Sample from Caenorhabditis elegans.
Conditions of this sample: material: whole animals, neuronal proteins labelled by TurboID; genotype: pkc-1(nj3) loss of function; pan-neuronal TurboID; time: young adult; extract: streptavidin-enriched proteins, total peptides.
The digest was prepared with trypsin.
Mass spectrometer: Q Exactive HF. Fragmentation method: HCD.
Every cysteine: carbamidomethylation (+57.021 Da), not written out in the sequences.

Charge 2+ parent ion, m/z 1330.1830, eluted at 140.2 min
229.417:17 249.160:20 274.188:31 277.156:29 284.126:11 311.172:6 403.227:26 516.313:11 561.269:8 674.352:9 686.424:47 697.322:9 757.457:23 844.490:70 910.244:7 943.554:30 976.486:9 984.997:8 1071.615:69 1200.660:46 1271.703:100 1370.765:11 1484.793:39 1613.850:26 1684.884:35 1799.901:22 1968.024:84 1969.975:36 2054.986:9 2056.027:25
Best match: IYLGGTSPADAENVAEGAVSAGLLEVR
Conf.: confident
Also possible: none close
Mods: none
Calculated monoisotopic mass: 2658.3501 Da
Precursor error: +0.5 ppm
Explained intensity: 85%
Bonds covered: 17 of 26
Protein: Staphylococcal nuclease domain-containing protein 1 (tsn-1, Q19328)
Location: 113-139
Fragment annotation: 249.160 = a2 | 274.188 = y2 | 277.156 = b2 | 284.126 = internal PAD | 403.227 = y3 | 516.313 = y4 | 674.352 = b7-H2O | 686.424 = y6 | 757.457 = y7 | 844.490 = y8 | 943.554 = y9 | 1071.615 = y11 | 1200.660 = y12 | 1271.703 = y13 | 1370.765 = y14 | 1484.793 = y15 | 1613.850 = y16 | 1684.884 = y17 | 1799.901 = y18 | 1968.024 = y20